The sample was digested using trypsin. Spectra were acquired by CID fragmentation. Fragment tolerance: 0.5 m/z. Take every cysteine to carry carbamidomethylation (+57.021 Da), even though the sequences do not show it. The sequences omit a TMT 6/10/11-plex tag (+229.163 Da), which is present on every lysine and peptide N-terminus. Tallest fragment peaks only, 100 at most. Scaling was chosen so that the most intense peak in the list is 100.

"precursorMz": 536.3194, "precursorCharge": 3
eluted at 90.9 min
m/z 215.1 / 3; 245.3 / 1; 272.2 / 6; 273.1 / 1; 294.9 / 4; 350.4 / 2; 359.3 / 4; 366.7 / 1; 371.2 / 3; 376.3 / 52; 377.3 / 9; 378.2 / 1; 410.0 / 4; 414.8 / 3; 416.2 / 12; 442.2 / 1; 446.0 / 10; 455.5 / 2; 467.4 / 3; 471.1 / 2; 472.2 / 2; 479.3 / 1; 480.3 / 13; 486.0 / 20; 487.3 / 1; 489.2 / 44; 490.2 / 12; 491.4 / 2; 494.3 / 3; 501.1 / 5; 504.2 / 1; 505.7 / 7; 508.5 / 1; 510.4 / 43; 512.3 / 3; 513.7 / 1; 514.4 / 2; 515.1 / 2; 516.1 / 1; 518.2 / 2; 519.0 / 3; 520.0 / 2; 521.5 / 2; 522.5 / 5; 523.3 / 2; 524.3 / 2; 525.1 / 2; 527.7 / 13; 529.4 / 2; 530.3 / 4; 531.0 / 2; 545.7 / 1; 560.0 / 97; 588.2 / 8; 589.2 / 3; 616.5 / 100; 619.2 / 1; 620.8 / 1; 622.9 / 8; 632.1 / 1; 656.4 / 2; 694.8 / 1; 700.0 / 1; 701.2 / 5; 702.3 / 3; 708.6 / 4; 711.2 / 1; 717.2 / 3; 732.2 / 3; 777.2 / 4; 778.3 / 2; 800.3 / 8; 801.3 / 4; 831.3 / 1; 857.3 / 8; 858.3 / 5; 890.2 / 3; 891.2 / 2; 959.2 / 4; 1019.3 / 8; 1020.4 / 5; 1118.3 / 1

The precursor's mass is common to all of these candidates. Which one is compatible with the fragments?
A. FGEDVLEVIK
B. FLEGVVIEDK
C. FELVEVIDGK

Answer: A

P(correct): 99%
Peaks accounted for: {"y1": 376.3, "y2": 489.2, "y3": 588.2, "b5": 777.2, "b6 2+": 446.0, "b7": 1019.3, "b7 2+": 510.4, "b8 2+": 560.0, "b9 2+": 616.5, "b2-H2O or y5 2+": 416.2, "y2 M+1": 490.2, "y3 M+1": 589.2, "b5 M+1": 778.3, "b7 M+1": 1020.4}